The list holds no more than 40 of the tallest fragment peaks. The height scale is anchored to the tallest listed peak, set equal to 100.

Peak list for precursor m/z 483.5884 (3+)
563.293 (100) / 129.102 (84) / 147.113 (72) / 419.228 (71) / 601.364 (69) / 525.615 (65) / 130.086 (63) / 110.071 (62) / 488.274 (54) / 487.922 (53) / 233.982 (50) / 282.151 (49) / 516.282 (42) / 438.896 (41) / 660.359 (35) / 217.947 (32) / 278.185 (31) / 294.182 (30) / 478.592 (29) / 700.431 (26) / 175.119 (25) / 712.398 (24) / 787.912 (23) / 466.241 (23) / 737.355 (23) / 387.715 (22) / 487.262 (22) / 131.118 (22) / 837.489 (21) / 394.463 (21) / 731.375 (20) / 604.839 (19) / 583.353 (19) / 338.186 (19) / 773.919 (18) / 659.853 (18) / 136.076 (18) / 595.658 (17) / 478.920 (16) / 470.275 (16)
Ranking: {"LAREIESSPQYR": "99%"}
Molecular formula: C62H101N19O21 | Share of listed intensity explained: 21% | Cleavages seen: 7 of 11 | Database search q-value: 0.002 | Source protein: Ataxin-2-like protein (Atxn2l, Q7TQH0) | Taxon: Mus musculus | Cleavage: one end was not made by the enzyme
Fragment assignments: 136.076 = imm. Y; 175.119 = y1+; 282.151 = y4++; 338.186 = y2+; 466.241 = y3+; 470.275 = b4+; 563.293 = y4+; 583.353 = b5+; 712.398 = b6+; 737.355 = y6+

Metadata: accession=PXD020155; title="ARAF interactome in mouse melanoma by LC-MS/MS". Organism of origin: Mus musculus. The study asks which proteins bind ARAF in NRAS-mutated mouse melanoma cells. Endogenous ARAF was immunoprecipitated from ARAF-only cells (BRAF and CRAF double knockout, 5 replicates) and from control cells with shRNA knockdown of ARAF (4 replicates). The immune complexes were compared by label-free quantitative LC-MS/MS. Experimental condition: strain: NRAS-mutated mouse melanoma cells; material: cultured melanoma cells; medium: HAM F-12 with 10% fetal bovine serum; extract: anti-ARAF immunoprecipitation, on-bead tryptic digest. The sample was digested using trypsin. The measurements used Q Exactive HF-X as the mass spectrometer and HCD for fragmentation.